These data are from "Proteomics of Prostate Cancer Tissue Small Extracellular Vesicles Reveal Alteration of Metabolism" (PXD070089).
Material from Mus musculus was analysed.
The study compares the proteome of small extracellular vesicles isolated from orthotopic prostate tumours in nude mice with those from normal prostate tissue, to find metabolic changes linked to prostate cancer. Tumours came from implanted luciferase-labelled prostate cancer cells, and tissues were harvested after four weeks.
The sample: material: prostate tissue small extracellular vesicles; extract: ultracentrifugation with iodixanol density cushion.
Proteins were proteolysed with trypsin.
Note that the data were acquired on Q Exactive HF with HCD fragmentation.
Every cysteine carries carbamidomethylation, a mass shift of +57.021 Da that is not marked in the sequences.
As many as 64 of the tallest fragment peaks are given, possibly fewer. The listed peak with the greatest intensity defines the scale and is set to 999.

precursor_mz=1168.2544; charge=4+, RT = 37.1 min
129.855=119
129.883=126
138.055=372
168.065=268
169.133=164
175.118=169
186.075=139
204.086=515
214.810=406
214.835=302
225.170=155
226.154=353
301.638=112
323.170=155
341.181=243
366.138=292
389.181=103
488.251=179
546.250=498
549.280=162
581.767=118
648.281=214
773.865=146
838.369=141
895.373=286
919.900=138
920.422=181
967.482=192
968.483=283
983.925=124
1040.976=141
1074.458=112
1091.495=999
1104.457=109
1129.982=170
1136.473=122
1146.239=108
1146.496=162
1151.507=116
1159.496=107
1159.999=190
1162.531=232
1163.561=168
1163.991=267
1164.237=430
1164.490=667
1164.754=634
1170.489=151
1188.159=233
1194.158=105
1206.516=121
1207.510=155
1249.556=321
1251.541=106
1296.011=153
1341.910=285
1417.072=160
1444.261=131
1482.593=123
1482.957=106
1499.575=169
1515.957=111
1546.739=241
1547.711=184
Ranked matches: unassigned
Observed mass: 4668.988 Da